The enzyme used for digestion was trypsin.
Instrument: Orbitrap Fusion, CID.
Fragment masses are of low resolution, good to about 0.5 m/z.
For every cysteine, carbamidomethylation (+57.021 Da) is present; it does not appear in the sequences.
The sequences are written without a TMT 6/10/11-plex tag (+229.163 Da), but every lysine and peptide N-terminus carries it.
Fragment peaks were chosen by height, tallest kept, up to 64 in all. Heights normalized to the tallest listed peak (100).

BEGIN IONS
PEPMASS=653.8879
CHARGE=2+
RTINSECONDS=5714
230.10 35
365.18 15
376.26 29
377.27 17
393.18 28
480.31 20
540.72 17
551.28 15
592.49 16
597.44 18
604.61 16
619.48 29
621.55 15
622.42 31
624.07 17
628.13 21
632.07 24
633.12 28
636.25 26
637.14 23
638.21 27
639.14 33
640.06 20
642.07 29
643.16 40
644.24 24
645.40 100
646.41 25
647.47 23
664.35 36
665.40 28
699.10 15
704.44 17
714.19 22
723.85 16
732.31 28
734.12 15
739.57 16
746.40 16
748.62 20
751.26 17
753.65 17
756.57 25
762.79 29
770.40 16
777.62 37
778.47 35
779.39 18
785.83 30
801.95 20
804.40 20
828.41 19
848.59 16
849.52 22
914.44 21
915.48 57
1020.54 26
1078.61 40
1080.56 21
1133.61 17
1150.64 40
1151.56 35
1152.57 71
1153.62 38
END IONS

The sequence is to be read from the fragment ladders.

Precursor m/z 653.8879, charge 2+, neutral mass 1305.761 Da.

The y ladder begins at 19.018 (water plus a proton) and is read from the C-terminus:
y(n) 643.16: +624.14 = a gap (residues unknown)
y(n) 756.57: +113.41 = L/I
y(n) 914.44: +157.87 = possibly A + S, or G + T
Last y -> MH+ (whole peptide): 392.33 = Y with the terminal +229.16

With a proton (1.007) as the starting point, the b ladder from the N-terminus reads:
b1 393.18: +392.17 = Y with the terminal +229.16
b2 480.31: +87.13 = S
b3 551.28: +70.97 = A
b4 664.35: +113.07 = L/I
b5 777.62: +113.27 = L/I
b6 848.59: +70.97 = A
Remainder from the last b ion to MH+ minus water: 440.17 = a gap (residues unknown)

Putting the steps together: YSALLA<440.17>. This is not a full sequence. Mass does not tell L from I, so L stands for either.

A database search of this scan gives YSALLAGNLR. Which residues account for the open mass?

GNLR weighs 440.250, for the gap of 440.17.
Its calculated mass is 1305.761 Da, and the precursor gives 1305.761.

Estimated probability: 0.98
Interpreted peaks:
643.16,y6
756.57,y7
914.44,y9
393.18,b1
480.31,b2
551.28,b3
664.35,b4
777.62,b5
848.59,b6
365.18,a1
636.25,a4